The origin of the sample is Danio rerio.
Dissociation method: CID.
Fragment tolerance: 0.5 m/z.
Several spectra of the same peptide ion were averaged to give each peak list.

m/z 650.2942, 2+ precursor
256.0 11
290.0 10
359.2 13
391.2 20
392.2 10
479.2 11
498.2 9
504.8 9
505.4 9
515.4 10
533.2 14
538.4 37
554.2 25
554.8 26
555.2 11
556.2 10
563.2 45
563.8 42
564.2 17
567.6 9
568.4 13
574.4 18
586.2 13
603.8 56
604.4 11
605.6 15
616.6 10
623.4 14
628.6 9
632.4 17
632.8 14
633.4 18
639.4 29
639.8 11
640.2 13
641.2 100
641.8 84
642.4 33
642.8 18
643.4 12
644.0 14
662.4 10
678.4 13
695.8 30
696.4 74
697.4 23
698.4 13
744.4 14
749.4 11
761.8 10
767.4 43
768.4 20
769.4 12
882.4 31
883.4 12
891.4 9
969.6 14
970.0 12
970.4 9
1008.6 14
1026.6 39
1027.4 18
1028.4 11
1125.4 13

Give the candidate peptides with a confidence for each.
SSVGSDAGTFTDR - firm, 99%

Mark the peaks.
y3: 391.2
y4: 538.4
y5: 639.4
y6: 696.4
y7: 767.4
y8: 882.4
y9: 969.6
y10: 1026.6
y11++: 563.2
b6: 533.2
b7: 604.4
y6-H2O: 678.4
y7-H2O: 749.4
b7-H2O: 586.2
b9-H2O: 744.4
b10-H2O: 891.4
prec-H2O++: 641.2
y6 isotope: 697.4
y7 isotope: 768.4
y8 isotope: 883.4
y10 isotope: 1027.4

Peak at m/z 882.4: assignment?
It is y8 at m/z 882.4: the last 8 residues (DAGTFTDR), charge 1+.

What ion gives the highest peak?
m/z 641.2 = prec-H2O++; the whole peptide after loss of water.

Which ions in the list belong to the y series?
y3, y4, y5, y6, y7, y8, y9, y10 and y11.

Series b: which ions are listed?
b6 and b7.